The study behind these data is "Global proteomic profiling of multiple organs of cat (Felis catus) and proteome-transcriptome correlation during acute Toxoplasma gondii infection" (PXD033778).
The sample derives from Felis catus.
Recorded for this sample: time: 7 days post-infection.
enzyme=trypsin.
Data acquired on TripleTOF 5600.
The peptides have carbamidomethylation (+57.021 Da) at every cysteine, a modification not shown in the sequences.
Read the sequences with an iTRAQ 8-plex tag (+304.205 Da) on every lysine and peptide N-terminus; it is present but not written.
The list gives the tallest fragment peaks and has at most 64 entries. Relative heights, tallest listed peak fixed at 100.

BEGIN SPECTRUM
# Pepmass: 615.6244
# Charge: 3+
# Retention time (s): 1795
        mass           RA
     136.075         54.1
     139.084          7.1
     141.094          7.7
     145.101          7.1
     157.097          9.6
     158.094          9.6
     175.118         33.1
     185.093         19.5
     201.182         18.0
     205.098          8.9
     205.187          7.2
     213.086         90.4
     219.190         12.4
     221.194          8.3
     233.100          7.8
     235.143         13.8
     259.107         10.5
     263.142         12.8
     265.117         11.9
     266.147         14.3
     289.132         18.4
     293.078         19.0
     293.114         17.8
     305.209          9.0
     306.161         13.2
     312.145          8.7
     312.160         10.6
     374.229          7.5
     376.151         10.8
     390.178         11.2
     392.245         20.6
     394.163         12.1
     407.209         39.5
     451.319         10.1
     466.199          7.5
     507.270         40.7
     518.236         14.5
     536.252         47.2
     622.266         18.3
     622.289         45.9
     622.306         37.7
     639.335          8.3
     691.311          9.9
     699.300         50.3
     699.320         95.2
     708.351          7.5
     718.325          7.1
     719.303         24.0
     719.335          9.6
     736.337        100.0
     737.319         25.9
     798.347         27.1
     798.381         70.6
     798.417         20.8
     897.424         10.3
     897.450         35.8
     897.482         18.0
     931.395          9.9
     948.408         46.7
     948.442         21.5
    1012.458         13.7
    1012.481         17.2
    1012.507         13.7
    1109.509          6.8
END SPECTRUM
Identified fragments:
  736.337 b4
  699.320 y5
  213.086 internal PD
  798.381 y6
  136.075 immonium Y
  536.252 y4
  948.408 b6
  507.270 b2
  407.209 y3
  622.306 b3
  897.450 y7
  175.118 y1
  719.303 b4-17
  392.245 b1
  185.093 internal PD-28
  289.132 y2-17
  293.114 internal YE
  1012.481 y8
  518.236 y4-18
  306.161 y2
  394.163 internal YET
  265.117 internal YE-28
  390.178 y3-17
  376.151 internal YET-18
  931.395 b6-17
  158.094 y1-17
  708.351 a4
  718.325 b4-18
  1109.509 y9
Peptide call: SDDNPDVVYETMR
Assignment confidence: secure
Molecular formula: C70[13C]7H121N20[15N]O29S
Monoisotopic mass: 1843.8565 Da
Error: -2.8 ppm
Share of listed intensity explained: 64%
Source protein: Adaptor protein, phosphotyrosine interacting with PH domain and leucine zipper 1 (APPL1, A0ABI7ZPM7)
Residues whose order the peaks leave open: none